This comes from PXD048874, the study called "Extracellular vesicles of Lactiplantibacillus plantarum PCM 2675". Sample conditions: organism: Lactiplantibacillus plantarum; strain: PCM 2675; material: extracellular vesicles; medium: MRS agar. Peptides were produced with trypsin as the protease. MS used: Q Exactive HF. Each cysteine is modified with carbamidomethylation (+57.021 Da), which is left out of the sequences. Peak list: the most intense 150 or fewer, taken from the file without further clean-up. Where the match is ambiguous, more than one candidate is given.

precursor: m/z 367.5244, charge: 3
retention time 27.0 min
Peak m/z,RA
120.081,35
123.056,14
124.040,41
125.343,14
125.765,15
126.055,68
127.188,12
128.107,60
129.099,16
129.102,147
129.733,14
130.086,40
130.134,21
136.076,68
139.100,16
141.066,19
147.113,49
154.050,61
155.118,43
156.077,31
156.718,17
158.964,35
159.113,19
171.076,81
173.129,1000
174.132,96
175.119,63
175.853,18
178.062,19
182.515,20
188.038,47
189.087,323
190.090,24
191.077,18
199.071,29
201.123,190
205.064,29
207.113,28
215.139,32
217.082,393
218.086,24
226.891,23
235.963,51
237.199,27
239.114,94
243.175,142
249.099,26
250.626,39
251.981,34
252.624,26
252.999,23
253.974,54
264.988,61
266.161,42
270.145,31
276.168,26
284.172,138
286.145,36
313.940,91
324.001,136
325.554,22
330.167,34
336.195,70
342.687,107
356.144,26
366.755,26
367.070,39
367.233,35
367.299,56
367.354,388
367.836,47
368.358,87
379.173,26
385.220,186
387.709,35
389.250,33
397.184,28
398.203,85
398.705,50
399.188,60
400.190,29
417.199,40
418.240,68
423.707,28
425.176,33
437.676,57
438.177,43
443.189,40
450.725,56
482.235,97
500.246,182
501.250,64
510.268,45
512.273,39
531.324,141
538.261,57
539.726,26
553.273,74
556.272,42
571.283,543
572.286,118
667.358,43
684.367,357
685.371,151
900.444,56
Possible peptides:
  TVSEIADTHK	99%
Mods: none
Precursor error: +0.4 ppm
Share of listed intensity explained: 61%
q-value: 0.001
Termini: one end was not made by the enzyme
Annotation: 147.113 y1, 284.172 y2, 385.220 y3, 500.246 y4, 250.626 y4(2+), 571.283 y5, 286.145 y5(2+), 684.367 y6, 342.687 y6(2+), 900.444 y8, 450.725 y8(2+), 201.123 b2, 417.199 b4, 129.102 y1-18, 130.086 y1-17, 266.161 y2-18, 482.235 y4-18, 553.273 y5-18, 398.203 y7-18(2+), 270.145 b3-18, 399.188 b4-18, 512.273 b5-18, 173.129 a2, 189.087 internal SE-28, 199.071 internal SE-18, 217.082 internal SE, 239.114 internal TH, 330.167 internal SEI, 425.176 internal ADTH, 174.132 a2 iso1, 190.090 internal SE-28 iso1, 218.086 internal SE iso1, 398.705 y7-18(2+) iso1, 400.190 b4-18 iso1, 501.250 y4 iso1, 572.286 y5 iso1, 685.371 y6 iso1